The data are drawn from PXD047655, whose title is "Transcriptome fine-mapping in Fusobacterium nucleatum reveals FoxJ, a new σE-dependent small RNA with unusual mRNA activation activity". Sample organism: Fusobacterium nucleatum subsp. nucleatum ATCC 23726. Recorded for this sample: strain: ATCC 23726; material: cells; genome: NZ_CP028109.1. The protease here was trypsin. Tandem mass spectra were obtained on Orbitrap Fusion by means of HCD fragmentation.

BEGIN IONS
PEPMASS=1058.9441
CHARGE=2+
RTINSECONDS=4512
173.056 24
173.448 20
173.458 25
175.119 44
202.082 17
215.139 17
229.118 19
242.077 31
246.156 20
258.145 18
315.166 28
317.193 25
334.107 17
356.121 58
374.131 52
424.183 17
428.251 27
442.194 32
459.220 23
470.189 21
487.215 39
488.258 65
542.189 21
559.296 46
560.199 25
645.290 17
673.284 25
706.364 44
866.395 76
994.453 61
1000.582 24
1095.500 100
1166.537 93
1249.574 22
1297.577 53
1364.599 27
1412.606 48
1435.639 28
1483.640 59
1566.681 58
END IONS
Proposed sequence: DGSNIM(ox)ADMATQC(cam)FAGNAAR (99%)
Mods: oxidation on M6 and carbamidomethylation on C13
Backbone bonds with an ion: 16 of 19
Annotation: b2 173.056, y1 175.119, internal-SN 202.082, b3-H2O 242.077, y2 246.156, internal-SNI 315.166, y3 317.193, internal-M(ox)AD 334.107, b4-H2O 356.121, b4 374.131, a5 459.220, b5-NH3 470.189, b5 487.215, y5 488.258, y6 559.296, y7 706.364, y8 866.395, y9 994.453, y10 1095.500, y11 1166.537, y12 1297.577, y13 1412.606, y14 1483.640, y15-CH4SO 1566.681